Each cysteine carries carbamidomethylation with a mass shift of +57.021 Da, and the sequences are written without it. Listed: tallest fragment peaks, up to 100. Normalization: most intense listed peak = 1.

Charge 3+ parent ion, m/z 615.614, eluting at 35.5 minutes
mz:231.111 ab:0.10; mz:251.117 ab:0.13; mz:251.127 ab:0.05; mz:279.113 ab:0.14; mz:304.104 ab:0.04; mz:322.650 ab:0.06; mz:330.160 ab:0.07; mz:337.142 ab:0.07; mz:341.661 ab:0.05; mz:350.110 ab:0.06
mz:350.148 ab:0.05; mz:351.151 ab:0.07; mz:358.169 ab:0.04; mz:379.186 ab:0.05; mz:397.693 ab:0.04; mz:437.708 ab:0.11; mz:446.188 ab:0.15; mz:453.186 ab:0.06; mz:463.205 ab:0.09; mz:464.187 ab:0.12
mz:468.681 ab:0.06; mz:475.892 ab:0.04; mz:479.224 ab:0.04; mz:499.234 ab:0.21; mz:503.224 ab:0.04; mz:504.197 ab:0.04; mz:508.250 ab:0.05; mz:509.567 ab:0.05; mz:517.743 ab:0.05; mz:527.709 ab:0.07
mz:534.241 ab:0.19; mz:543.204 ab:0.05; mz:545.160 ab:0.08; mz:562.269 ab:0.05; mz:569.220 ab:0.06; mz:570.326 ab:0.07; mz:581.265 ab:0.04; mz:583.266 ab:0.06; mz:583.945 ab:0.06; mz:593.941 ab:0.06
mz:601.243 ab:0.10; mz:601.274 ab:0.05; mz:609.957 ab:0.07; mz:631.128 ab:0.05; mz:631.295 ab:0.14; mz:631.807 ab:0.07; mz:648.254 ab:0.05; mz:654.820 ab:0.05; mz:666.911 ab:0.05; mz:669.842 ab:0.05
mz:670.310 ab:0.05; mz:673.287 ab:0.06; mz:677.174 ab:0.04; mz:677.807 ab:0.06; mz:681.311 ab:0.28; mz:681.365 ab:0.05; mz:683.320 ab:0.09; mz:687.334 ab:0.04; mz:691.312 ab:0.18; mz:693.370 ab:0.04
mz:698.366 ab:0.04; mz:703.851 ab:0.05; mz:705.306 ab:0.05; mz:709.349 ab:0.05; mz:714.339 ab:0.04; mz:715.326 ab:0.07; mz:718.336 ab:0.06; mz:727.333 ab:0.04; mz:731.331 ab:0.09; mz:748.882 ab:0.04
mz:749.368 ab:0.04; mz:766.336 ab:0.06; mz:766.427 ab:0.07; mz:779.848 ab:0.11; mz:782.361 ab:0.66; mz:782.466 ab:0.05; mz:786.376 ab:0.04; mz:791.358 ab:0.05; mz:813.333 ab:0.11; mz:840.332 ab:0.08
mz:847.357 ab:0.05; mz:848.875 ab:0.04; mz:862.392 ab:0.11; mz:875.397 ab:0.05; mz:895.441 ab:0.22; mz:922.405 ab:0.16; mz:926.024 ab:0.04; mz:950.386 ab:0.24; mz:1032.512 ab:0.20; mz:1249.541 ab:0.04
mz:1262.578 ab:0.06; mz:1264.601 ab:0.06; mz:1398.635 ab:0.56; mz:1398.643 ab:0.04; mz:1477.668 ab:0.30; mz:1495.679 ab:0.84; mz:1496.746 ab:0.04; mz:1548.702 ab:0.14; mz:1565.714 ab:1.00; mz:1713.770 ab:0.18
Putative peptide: MFAPHNDHITFACQR (99%)
Modifications: only the fixed ones | Calculated mass: 1843.8246 Da | Intensity explained: 50% | Backbone bonds with an ion: 11 of 14 | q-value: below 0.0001 | Measured neutral mass: 1843.820 Da | Stretches of unproven order: N6-D7, C13-R15
Annotated peaks: 251.117 -> a2 | 279.113 -> b2 | 350.148 -> b3 | 446.188 -> y3-NH3 | 463.205 -> y3 | 464.187 -> int PHND | 499.234 -> y12^3+ | 508.250 -> y8-NH3^2+ | 534.241 -> y4 | 601.243 -> int PHNDH | 631.295 -> y10^2+ | 681.311 -> y5 | 691.312 -> y11-NH3^2+ | 782.361 -> y6 | 813.333 -> b7 | 848.875 -> y14-NH3^2+ | 895.441 -> y7 | 950.386 -> b8 | 1032.512 -> y8 | 1398.635 -> y11 | 1477.668 -> y12-H2O | 1495.679 -> y12 | 1548.702 -> y13-H2O | 1713.770 -> y14

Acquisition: The peptides come from proteins digested with trypsin. Instrument of acquisition: timsTOF Pro.